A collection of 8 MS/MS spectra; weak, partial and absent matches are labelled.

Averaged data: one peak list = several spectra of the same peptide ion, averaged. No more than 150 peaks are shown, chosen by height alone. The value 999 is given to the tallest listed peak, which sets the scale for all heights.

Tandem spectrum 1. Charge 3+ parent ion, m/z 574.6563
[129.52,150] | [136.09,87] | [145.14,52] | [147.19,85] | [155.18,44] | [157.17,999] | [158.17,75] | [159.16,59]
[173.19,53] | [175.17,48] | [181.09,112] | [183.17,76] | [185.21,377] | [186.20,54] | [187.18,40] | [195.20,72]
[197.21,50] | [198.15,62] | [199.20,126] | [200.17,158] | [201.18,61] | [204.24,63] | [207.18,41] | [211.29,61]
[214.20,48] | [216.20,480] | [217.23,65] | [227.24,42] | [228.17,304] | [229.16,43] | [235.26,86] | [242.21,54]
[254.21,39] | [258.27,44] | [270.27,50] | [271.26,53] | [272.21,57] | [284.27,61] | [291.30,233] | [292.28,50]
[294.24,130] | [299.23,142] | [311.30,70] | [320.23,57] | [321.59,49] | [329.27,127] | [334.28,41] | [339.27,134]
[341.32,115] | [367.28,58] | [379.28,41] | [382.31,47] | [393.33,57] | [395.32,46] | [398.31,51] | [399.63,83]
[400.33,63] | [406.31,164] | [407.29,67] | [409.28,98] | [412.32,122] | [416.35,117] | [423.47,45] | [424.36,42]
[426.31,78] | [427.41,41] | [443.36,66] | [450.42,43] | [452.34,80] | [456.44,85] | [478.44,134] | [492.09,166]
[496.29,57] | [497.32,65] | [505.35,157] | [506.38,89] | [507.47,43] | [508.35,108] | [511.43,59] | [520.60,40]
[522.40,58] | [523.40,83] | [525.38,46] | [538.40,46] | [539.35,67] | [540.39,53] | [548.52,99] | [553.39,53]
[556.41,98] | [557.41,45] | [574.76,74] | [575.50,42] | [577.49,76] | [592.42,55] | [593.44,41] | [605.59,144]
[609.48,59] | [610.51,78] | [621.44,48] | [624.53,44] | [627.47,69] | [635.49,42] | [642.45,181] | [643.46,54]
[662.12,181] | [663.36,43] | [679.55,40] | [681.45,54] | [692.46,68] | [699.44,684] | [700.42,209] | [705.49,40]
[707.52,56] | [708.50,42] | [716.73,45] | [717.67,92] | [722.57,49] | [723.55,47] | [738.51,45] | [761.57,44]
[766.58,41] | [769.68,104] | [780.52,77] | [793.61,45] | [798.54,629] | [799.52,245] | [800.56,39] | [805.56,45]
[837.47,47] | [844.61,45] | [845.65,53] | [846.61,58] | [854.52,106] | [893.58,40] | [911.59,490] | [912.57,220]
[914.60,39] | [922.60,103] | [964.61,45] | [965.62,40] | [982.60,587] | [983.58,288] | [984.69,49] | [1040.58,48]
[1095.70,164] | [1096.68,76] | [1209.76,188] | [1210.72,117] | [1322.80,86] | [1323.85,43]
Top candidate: ALSQLNLAIVGHVDSGK (confidence 99%)
Share of listed intensity explained: 48%
Backbone bonds with an ion: 15 of 16
Fragment matches: 147.19 (y1) | 157.17 (a2) | 185.21 (b2) | 204.24 (y2) | 254.21 (b3-H2O) | 272.21 (b3) | 291.30 (y3) | 382.31 (b4-H2O) | 400.33 (b4) | 406.31 (y4) | 456.44 (y9++) | 492.09 (y10++) | 505.35 (y5) | 548.52 (y11++) | 605.59 (y12++) | 627.47 (b6) | 642.45 (y6) | 643.46 (y6 iso1) | 662.12 (y13++) | 681.45 (y7-H2O) | 699.44 (y7) | 700.42 (y7 iso1) | 769.68 (y15++) | 798.54 (y8) | 799.52 (y8 iso1) | 911.59 (y9) | 912.57 (y9 iso1) | 982.60 (y10) | 983.58 (y10 iso1) | 1095.70 (y11) | 1096.68 (y11 iso1) | 1209.76 (y12) | 1210.72 (y12 iso1) | 1322.80 (y13) | 1323.85 (y13 iso1)

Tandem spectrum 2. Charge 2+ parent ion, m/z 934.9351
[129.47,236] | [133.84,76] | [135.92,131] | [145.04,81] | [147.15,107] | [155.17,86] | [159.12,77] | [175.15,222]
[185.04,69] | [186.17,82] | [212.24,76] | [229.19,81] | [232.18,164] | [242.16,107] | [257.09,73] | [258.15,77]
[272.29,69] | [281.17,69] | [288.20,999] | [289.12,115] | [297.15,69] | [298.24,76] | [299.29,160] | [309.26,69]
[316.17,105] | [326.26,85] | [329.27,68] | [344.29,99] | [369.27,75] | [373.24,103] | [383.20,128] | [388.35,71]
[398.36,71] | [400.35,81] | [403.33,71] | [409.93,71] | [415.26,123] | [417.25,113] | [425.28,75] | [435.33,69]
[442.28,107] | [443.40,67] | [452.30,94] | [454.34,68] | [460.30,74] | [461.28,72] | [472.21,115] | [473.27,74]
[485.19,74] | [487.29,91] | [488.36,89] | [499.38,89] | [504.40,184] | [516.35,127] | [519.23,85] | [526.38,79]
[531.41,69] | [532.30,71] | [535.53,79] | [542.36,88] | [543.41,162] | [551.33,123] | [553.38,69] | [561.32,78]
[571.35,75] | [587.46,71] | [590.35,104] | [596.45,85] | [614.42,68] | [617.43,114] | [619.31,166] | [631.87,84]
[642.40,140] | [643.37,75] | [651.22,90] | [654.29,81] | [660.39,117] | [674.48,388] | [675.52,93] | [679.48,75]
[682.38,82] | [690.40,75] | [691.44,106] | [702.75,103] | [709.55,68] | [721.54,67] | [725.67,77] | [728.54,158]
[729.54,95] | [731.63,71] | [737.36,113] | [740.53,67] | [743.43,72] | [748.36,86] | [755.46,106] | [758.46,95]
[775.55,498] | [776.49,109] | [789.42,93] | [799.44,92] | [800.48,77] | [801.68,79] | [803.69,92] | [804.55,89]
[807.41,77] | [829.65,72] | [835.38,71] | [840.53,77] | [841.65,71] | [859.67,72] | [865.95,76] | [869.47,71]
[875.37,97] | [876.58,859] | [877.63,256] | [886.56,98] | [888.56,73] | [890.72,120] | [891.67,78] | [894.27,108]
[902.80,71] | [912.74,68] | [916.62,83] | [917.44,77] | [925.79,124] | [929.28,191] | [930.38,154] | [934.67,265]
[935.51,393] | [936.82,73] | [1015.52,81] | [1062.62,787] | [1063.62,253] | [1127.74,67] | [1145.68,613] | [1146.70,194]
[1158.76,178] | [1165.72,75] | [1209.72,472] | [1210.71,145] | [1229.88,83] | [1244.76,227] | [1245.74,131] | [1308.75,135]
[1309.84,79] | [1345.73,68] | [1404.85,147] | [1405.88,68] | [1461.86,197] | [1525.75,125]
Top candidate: AGAGSGC(+57.02)VM(+15.99)WTTGLTDLR (confidence 99%)
Share of listed intensity explained: 37%
Backbone bonds with an ion: 13 of 17
Fragment matches: 159.12 (W immonium) | 175.15 (y1) | 229.19 (a4) | 257.09 (b4) | 288.20 (y2) | 316.17 (a5) | 326.26 (b5-H2O) | 344.29 (b5) | 373.24 (a6) | 383.20 (b6-H2O) | 403.33 (y3) | 504.40 (y4) | 561.32 (b7) | 617.43 (y5) | 642.40 (b8-H2O) | 660.39 (b8) | 674.48 (y6) | 675.52 (y6 iso1) | 758.46 (y7-NH3) | 775.55 (y7) | 776.49 (y7 iso1) | 789.42 (b9-H2O) | 807.41 (b9) | 876.58 (y8) | 877.63 (y8 iso1) | 1062.62 (y9) | 1063.62 (y9 iso1) | 1209.72 (y10) | 1210.71 (y10 iso1) | 1308.75 (y11) | 1309.84 (y11 iso1) | 1525.75 (y13)

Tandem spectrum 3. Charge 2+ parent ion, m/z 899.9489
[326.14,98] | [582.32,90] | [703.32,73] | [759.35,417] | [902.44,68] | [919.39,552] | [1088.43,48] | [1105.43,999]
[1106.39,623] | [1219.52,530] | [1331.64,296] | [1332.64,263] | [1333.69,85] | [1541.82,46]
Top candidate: AGEPIIIWC(+57.02)GPQTNSR (confidence 90%)
Share of listed intensity explained: 79%
Backbone bonds with an ion: 5 of 15
Fragment matches: 759.35 (y7) | 902.44 (y8-NH3) | 919.39 (y8) | 1088.43 (y9-NH3) | 1105.43 (y9) | 1106.39 (y9 iso1) | 1331.64 (y11) | 1332.64 (y11 iso1) | 1541.82 (y13)

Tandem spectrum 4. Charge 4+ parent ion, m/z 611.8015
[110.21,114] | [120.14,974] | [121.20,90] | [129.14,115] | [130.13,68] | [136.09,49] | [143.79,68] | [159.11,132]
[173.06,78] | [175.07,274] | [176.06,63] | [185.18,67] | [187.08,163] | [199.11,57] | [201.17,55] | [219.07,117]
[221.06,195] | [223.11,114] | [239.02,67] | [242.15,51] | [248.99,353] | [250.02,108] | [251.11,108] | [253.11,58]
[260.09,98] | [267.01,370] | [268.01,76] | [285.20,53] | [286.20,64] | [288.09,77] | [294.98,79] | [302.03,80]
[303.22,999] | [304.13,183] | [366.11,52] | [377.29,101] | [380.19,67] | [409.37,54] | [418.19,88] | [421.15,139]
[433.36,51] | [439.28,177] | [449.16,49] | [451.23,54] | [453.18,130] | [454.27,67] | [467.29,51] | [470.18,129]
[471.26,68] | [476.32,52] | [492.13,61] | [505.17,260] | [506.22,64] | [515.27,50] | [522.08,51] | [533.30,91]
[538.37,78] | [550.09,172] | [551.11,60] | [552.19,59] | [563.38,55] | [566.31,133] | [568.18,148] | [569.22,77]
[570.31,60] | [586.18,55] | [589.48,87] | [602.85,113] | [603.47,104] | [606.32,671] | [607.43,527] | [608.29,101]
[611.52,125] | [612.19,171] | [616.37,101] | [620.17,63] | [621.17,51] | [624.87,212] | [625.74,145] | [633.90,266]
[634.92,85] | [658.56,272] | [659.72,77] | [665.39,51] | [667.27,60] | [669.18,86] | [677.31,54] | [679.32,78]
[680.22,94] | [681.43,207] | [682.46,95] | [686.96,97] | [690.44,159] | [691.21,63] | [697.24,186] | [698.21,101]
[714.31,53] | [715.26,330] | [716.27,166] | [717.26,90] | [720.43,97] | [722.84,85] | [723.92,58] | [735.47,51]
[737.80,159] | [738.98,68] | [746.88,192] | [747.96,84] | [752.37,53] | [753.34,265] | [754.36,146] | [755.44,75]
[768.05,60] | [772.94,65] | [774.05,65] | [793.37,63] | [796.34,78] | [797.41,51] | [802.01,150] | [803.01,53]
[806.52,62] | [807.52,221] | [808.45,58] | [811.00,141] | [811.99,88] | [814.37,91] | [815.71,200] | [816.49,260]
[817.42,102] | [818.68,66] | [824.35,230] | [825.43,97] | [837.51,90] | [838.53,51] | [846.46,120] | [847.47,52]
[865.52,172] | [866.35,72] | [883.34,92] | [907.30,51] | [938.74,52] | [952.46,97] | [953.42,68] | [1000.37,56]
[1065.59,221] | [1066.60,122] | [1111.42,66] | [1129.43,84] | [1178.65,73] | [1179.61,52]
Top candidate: EHGDEFVSVEHILQAFTSDKR (confidence 99%)
Share of listed intensity explained: 51%
Backbone bonds with an ion: 16 of 20
Fragment matches: 120.14 (F immonium) | 175.07 (y1) | 248.99 (b2-H2O) | 267.01 (b2) | 286.20 (y2-NH3) | 303.22 (y2) | 377.29 (y6++) | 418.19 (y3) | 421.15 (b4-H2O) | 439.28 (b4 or y11+++) | 505.17 (y4) | 506.22 (y4 iso1) | 533.30 (y9++) | 568.18 (b5) | 606.32 (y5) | 624.87 (b11-H2O++) | 633.90 (b11++) | 658.56 (y11++) | 681.43 (b12-H2O++) | 690.44 (b12++) | 697.24 (b6-H2O) | 698.21 (b6-H2O iso1) | 715.26 (b6) | 716.27 (b6 iso1) | 722.84 (y12++) | 746.88 (b13++) | 753.34 (y6) | 754.36 (y6 iso1) | 796.34 (b7-H2O) | 797.41 (b7-H2O iso1) | 802.01 (b14-H2O++) | 811.00 (b14++) | 814.37 (b7) | 824.35 (y7) | 825.43 (y7 iso1) | 837.51 (b15-H2O++) | 846.46 (b15++) | 865.52 (y15++) | 883.34 (b8-H2O) | 952.46 (y8) | 953.42 (y8 iso1) | 1000.37 (b9) | 1065.59 (y9) | 1066.60 (y9 iso1) | 1111.42 (b10-H2O) | 1129.43 (b10) | 1178.65 (y10) | 1179.61 (y10 iso1)

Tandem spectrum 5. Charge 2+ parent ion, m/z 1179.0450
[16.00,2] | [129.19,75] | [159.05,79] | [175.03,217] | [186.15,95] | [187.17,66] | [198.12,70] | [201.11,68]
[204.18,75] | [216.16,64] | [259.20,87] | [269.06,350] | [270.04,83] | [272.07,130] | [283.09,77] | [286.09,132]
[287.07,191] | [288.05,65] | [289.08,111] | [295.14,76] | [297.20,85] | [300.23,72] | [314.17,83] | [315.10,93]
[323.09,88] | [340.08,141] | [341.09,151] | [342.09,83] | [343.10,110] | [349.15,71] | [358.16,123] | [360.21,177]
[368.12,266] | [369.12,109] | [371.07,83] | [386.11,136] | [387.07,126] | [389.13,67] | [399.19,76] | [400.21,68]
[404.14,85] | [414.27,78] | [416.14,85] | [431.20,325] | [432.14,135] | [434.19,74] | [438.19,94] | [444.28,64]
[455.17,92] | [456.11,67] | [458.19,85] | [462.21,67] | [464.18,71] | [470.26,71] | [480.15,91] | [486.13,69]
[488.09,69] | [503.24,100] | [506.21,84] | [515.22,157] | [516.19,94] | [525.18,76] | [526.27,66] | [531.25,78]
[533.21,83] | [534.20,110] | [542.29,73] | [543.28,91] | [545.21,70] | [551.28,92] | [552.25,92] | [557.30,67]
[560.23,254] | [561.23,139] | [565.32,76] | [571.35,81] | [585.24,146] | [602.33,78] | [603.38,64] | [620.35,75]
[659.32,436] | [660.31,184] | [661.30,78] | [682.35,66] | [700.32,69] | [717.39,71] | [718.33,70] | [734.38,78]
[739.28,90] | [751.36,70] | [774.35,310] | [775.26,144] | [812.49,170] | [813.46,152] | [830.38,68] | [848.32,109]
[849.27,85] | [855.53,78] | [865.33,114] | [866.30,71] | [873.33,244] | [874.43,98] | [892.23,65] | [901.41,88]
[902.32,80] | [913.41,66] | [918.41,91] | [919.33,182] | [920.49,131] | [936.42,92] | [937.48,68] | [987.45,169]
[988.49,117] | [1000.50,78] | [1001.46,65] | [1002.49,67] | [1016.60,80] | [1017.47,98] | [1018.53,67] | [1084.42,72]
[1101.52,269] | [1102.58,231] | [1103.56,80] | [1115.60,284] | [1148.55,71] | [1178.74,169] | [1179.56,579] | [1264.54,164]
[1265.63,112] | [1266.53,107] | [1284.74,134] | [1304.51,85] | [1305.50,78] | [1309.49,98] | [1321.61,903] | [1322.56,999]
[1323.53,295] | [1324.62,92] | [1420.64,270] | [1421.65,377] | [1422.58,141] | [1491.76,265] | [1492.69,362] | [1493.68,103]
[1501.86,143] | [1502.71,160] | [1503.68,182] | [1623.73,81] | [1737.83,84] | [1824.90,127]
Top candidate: AGGTVFSNMAVGYN(+0.98)NVDVEAANR (confidence 55%); or AGGTVFSNMAVGYNN(+0.98)VDVEAANR (confidence 45%)
The doubt is over which residue is modified.
Fragment matches for the leading candidate: 175.03 (y1) | 186.15 (b3) | 259.20 (a4) | 269.06 (b4-H2O) | 272.07 (y2-NH3) | 287.07 (b4) | 289.08 (y2) | 343.10 (y3-NH3) | 358.16 (a5) | 360.21 (y3) | 368.12 (b5-H2O) | 386.11 (b5) | 414.27 (y4-NH3) | 431.20 (y4) | 515.22 (b6-H2O) | 533.21 (b6) | 542.29 (y5-H2O) | 560.23 (y5) | 602.33 (b7-H2O) | 620.35 (b7) | 659.32 (y6) | 660.31 (y6 iso1) | 717.39 (b8-NH3) | 734.38 (b8) | 774.35 (y7) | 775.26 (y7 iso1) | 812.49 (y15++) | 848.32 (b9-NH3) | 865.33 (b9) | 866.30 (b9 iso1) | 873.33 (y8) | 874.43 (y8 iso1) | 918.41 (b10-H2O) | 919.33 (b10-NH3) | 920.49 (b10-NH3 iso1) | 936.42 (b10) | 937.48 (b10 iso1) | 987.45 (y9) | 988.49 (y9 iso1) | 1017.47 (b11-H2O) | 1084.42 (y10-H2O) | 1304.51 (y12-H2O) | 1322.56 (y12) | 1323.53 (y12 iso1) | 1421.65 (y13) | 1422.58 (y13 iso1) | 1492.69 (y14) | 1493.68 (y14 iso1) | 1623.73 (y15) | 1737.83 (y16) | 1824.90 (y17)

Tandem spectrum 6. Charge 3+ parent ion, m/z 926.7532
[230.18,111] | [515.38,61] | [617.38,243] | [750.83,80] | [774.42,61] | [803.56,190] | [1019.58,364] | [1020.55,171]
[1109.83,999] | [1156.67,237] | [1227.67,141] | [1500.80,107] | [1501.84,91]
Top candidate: FAGATISEQDEEGSEAHSESVSLGGQR (confidence 90%)
Share of listed intensity explained: 86%
Backbone bonds with an ion: 7 of 26
Fragment matches: 617.38 (y6) | 750.83 (y15++) | 803.56 (y8) | 1019.58 (y10) | 1109.83 (y21++) | 1156.67 (y11) | 1227.67 (y12) | 1500.80 (y15) | 1501.84 (y15 iso1)

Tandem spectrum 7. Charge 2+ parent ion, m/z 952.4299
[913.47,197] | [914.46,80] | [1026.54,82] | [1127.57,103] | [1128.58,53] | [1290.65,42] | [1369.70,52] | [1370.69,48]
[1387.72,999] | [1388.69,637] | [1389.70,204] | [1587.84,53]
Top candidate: C(+57.02)GVSIPYTISTSTDC(+57.02)SR (confidence 90%)
Share of listed intensity explained: 90%
Backbone bonds with an ion: 6 of 16
Organism: Zea mays
Fragment matches: 913.47 (y8) | 914.46 (y8 iso1) | 1026.54 (y9) | 1127.57 (y10) | 1128.58 (y10 iso1) | 1290.65 (y11) | 1369.70 (y12-H2O) | 1387.72 (y12) | 1388.69 (y12 iso1) | 1587.84 (y14)

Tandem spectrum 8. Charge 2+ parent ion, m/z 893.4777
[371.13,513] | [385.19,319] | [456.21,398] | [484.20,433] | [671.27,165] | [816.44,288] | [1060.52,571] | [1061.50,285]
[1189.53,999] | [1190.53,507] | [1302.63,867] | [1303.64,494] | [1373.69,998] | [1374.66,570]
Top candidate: EGLIALEEDLVQLTDK (confidence 90%)
Share of listed intensity explained: 91%
Backbone bonds with an ion: 5 of 15
Fragment matches: 385.19 (a4) | 456.21 (a5) | 484.20 (b5) | 816.44 (y7) | 1060.52 (y9) | 1061.50 (y9 iso1) | 1189.53 (y10) | 1190.53 (y10 iso1) | 1302.63 (y11) | 1303.64 (y11 iso1) | 1373.69 (y12) | 1374.66 (y12 iso1)

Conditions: The sample is from Zea mays. Fragmentation method: HCD. Fragments were measured at unit resolution, so match them within 0.5 m/z.